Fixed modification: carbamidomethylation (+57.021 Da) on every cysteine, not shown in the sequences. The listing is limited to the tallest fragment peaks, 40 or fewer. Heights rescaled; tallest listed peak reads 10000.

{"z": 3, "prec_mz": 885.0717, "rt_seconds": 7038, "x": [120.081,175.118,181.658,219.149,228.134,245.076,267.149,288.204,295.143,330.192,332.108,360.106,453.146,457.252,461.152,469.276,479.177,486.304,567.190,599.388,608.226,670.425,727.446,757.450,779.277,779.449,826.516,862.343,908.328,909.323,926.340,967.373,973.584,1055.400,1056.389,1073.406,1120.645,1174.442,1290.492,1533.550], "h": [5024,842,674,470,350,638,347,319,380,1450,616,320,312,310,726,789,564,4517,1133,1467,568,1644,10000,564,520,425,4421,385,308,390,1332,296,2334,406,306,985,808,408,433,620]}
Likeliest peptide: M[Oxidation]TGM[Oxidation]NPDFFTDDEFFVGALPTLR, confident, 99%
Explained intensity: 88%
Backbone bonds with an ion: 14 of 22
From protein: Thioesterase TesA (tesA, P9WQD5)
Taxon: Mycobacterium tuberculosis
Residues the ladder does not order: M1-M4, P6-D7, T10-E13, P20-T21
Labelled peaks: 120.081: imm(F), 175.118: y1, 228.134: VGA internal, 245.076: DE internal, 267.149: FF-28 internal, 288.204: y2, 295.143: FF internal, 332.108: TDD internal, 360.106: DDE internal, 453.146: b4, 461.152: TDDE internal, 469.276: y4-17, 479.177: FTDD internal, 486.304: y4, 567.190: b5, 599.388: y5, 670.425: y6, 727.446: y7, 779.277: b7, 826.516: y8, 862.343: b8-64, 908.328: b8-18, 926.340: b8, 973.584: y9, 1055.400: b9-18, 1056.389: b9-17, 1073.406: b9, 1120.645: y10, 1533.550: b13

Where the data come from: The origin of the sample is Mycobacterium tuberculosis H37Rv. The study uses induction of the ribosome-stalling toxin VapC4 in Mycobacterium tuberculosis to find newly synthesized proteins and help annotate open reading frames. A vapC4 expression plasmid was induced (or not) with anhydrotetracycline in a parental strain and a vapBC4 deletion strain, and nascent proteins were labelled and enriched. Digestion of the proteins employed trypsin. Spectra from Orbitrap Eclipse.